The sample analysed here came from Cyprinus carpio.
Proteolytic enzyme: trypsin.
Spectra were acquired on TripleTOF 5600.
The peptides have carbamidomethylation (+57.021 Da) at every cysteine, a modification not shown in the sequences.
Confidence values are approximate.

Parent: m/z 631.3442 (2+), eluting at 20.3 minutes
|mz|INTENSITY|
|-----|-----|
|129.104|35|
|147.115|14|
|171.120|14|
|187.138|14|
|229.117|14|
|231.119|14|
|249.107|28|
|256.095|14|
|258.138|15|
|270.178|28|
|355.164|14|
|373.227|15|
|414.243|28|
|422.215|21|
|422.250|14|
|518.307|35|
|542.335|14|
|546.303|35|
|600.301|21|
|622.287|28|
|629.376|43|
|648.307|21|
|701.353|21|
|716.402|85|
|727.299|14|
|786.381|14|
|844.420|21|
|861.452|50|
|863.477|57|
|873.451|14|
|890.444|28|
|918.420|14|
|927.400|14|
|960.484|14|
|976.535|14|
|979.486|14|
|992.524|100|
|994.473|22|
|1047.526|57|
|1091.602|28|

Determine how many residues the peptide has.
A total of 12 residues.

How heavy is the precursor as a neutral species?
In daltons, 1260.674, from (m/z − 1.00728) × 2.

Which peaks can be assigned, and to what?
  414.243 y4
  542.335 y5 +K
  629.376 y6 +S
  716.402 y7 +S
  863.477 y8 +F
  992.524 y9 +E
  1091.602 y10 +V
  270.178 b3 +GIV
  546.303 b5 +EF

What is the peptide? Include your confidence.
GIVEFSSKPAAR (high)

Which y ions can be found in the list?
y4, y5, y6, y7, y8, y9 and y10.

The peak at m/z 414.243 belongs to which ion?
It is y4 at m/z 414.243: the last 4 residues (PAAR), charge 1+.

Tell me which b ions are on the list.
b3 and b5.

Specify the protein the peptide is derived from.
RRM domain-containing protein (LOC109051048, A0A8C1WAR3), residues 314 to 325 (other genes whose proteins hold it: 14).